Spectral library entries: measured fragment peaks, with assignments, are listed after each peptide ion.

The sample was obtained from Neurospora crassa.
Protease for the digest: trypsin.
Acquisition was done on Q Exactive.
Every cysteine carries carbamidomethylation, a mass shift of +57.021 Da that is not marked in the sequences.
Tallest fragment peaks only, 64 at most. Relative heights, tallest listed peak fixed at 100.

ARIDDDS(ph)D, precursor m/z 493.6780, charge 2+
101.07 3
102.06 3
110.07 11
111.04 4
112.05 15
112.09 7 imm. R-NH3
113.07 4
115.09 6
116.07 3
129.10 20
130.09 6
134.04 4 y1
136.06 100
141.10 4
147.11 7
152.06 42
157.06 4
157.11 3
158.09 4
162.04 15
167.04 4
167.08 4
169.10 3
169.13 5
175.12 18
185.06 6
185.09 3
202.08 3
203.07 10 y2-H3PO4
207.54 5
211.12 23 b2-NH3
213.05 3
228.15 14 b2
231.06 9
237.05 3
266.15 3
272.09 19
272.17 8
281.10 11
283.06 7
285.12 3
302.69 3
312.05 8
314.67 4
318.09 9 y3-H3PO4
330.06 5
376.69 3
390.68 5
395.22 7
399.69 4
421.68 7
444.69 5 precursor-H3PO4^2
456.26 20 b4
473.28 3
487.30 4
488.30 6
499.30 3
543.78 7
556.29 5
570.30 4
571.28 29 b5
588.31 10
612.35 4
686.31 8 b6
Assignment confidence: confident

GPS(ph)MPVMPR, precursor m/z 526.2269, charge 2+
101.07 3
102.06 4
104.05 5 imm. M
110.07 6
112.09 5 imm. R-NH3
115.09 5
116.07 3
118.03 4
120.08 19
125.07 12
127.09 18 a2
129.10 13
130.09 4
136.06 8
140.01 9
141.10 3
147.11 6
152.06 6
155.08 19 b2
155.12 4
158.09 5 y1-NH3
167.08 6
169.13 12 internal PV-CO
173.07 14
173.13 7
175.12 29 y1
197.13 16 internal PV
201.07 6
201.12 3
206.09 3
207.57 5
212.14 5
224.10 70 b3-H3PO4
238.12 3
255.15 21 y2-NH3
262.12 6
266.15 3
272.17 22 y2
279.14 27
294.08 7 a3
298.12 6
300.17 23 y5^2
302.70 4
314.15 6
322.08 20 b3
327.15 4
328.17 5 internal MPV
355.14 5 b4-H3PO4
386.19 8 y3-NH3
400.20 3 y7-H3PO4^2
403.21 14 y3
428.03 6
456.26 4
458.24 3
502.28 14 y4
503.28 3
508.27 4
529.27 3
582.31 4 y5-NH3
599.33 100 y5
642.36 4
730.37 10 y6
799.40 12 y7-H3PO4
827.39 6
Assignment confidence: confident

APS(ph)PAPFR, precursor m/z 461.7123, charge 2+
112.09 11 imm. R-NH3
115.09 10
116.07 10
120.08 30 imm. F
129.10 15
130.09 6
136.06 16
136.08 7
139.09 21
140.01 18
141.10 43 a2
147.11 7
148.06 11
152.06 10
155.12 8
158.09 12 y1-NH3
161.09 9
167.06 6
167.08 44
169.10 41 b2
169.13 9
175.12 68 y1
191.12 12
195.08 11
208.24 7
210.12 21
217.13 6 internal PF-CO
219.11 10
220.11 6
226.12 6
237.06 6 internal PS(ph)-CO
238.12 76 b3-H3PO4
245.13 6 internal PF
265.06 25 internal PS(ph)
272.17 11
293.16 8
294.17 15 y5^2
322.19 6 y2
328.68 11 y6-H3PO4^2
336.10 8 b3
339.21 5
341.02 6
342.68 5
359.03 44
371.24 27
378.23 7
402.21 22 y3-NH3
412.74 32
419.24 98 y3
426.20 7 y7^2
438.24 10
454.24 24
464.22 5
481.24 19
490.28 28 y4
505.29 6
525.32 11
548.81 12
585.31 5
587.33 100 y5
592.33 9
606.34 6
656.35 35 y6-H3PO4
684.35 66
Assignment confidence: confident